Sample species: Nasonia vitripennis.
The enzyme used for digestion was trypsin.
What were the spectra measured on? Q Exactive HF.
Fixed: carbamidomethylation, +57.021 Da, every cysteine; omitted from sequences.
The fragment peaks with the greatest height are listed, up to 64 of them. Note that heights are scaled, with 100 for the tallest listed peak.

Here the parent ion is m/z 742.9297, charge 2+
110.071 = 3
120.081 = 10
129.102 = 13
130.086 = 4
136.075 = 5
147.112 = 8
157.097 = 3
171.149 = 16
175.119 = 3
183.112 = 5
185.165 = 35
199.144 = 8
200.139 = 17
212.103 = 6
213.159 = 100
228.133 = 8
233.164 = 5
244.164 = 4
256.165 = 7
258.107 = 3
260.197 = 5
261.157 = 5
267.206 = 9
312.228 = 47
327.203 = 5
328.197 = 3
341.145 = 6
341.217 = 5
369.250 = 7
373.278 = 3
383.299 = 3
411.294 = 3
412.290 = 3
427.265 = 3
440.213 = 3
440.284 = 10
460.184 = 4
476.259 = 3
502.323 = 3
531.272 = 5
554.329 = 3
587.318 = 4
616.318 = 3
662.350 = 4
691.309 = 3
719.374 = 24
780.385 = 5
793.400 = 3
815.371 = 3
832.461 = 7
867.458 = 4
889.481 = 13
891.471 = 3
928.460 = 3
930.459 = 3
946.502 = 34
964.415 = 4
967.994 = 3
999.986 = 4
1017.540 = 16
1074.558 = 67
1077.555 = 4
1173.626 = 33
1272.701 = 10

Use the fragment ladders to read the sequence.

The precursor is at m/z 742.9297, its charge is 2+, and its neutral mass is 1483.845 Da.

y series from the C-terminal end, starting value H2O + H+ (19.018):
y1 147.112: +128.094 = K
y2 260.197: +113.085 = L/I
y3 373.278: +113.081 = L/I
y4 502.323: +129.045 = E
y5 662.350: +160.027 = C(+57.02)
y6 719.374: +57.024 = G
y7 832.461: +113.087 = L/I
y8 889.481: +57.020 = G
y9 946.502: +57.021 = G
y10 1017.540: +71.038 = A
y11 1074.558: +57.018 = G
y12 1173.626: +99.068 = V
y13 1272.701: +99.075 = V
Spacing between the final y ion and MH+: 212.15 = maybe L/I + V; order not shown

The b ions, taken from the N-terminus, build up from a proton (1.007):
b2 213.159: +212.152 = maybe L/I + V; order not shown
b3 312.228: +99.069 = V
b4 411.294: +99.066 = V

Combined: [gap 212.152]VVGAGGLGCELLK. These steps give only the mass of each gap. I and L are not distinguished.

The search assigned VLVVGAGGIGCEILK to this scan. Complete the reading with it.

212.152 = VL (calculated 212.152)
Peptide mass: 1483.843 Da (calculated).

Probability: 99%
Peak annotations: 213.16 b2, 1074.56 y11, 312.23 b3, 185.17 a2, 946.50 y9, 1173.63 y12, 719.37 y6, 1017.54 y10, 171.15 int VV-28, 129.10 y1-18, 889.48 y8, 1272.70 y13, 228.13 int VGA, 199.14 int VV, 147.11 y1, 256.17 int VVG, 369.25 int LVVG, 832.46 y7, 260.20 y2, 327.20 int VVGA, 460.18 int IGCE, 130.09 y1-17, 662.35 y5, 587.32 y12^2+, 373.28 y3, 383.30 a4, 157.10 int VG, 411.29 b4, 502.32 y4